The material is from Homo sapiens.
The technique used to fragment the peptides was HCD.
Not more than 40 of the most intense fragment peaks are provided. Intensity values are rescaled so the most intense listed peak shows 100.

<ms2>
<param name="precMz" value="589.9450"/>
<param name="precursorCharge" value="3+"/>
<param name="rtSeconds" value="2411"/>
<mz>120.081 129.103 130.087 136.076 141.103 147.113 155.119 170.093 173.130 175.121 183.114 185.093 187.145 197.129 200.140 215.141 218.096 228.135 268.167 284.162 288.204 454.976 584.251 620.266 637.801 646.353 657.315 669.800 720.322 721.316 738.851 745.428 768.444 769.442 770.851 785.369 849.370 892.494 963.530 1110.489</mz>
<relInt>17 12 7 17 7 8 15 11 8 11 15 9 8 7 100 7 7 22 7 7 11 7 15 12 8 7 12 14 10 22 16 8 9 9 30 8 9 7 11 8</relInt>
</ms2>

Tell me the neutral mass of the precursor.
1766.813 Da, obtained as 3 × (m/z − 1.00728).

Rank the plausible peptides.
NITTVENFQHFM(+15.99)DR
Certainty: 0.99

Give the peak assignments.
120.081 = immonium F; 175.121 = y1; 187.145 = internal-IT-CO; 197.129 = internal-IT-H2O; 200.140 = a2; 215.141 = internal-IT; 228.135 = b2; 584.251 = y4; 620.266 = y9^2; 637.801 = y10-CH4SO^2; 657.315 = b11-H2O^2; 669.800 = y10^2; 720.322 = y11^2; 721.316 = y5; 738.851 = y12-CH4SO^2; 770.851 = y12^2; 785.369 = y6-CH4SO; 849.370 = y6; 1110.489 = y8

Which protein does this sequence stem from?
Ubiquitin-like modifier-activating enzyme 5 (UBA5, Q9GZZ9), residues 150 to 163.